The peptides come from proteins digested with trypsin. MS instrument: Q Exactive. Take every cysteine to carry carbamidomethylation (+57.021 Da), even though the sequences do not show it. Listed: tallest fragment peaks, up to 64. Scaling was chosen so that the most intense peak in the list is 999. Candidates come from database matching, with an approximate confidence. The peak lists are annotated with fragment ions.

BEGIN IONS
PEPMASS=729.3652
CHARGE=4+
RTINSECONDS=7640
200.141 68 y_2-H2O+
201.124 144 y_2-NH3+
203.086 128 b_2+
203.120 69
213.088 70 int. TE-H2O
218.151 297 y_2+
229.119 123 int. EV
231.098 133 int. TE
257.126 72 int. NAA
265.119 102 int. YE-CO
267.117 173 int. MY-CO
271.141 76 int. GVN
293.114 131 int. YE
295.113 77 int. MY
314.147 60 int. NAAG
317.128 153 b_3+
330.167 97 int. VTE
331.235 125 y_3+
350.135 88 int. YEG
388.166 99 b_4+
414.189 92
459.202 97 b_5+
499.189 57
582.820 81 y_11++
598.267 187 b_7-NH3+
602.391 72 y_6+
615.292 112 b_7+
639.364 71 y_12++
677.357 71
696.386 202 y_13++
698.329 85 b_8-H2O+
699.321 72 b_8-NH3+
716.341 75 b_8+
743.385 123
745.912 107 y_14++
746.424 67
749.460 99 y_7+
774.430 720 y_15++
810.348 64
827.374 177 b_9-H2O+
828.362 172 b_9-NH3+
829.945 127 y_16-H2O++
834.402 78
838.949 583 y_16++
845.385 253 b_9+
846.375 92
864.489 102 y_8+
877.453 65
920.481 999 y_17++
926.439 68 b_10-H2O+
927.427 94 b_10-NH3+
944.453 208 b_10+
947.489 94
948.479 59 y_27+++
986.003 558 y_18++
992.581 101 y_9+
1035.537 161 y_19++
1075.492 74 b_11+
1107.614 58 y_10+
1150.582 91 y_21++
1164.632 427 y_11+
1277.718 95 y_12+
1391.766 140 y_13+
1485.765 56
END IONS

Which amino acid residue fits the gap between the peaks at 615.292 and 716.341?
gap=101.049; residue=threonine (T); residue mass=101.048

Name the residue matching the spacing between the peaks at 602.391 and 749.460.
The separation is 147.069, consistent with phenylalanine (F) at residue mass 147.068.

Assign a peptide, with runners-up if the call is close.
  AMNAAGVTEVMYEGVNIGDKDFSALIAK (secure)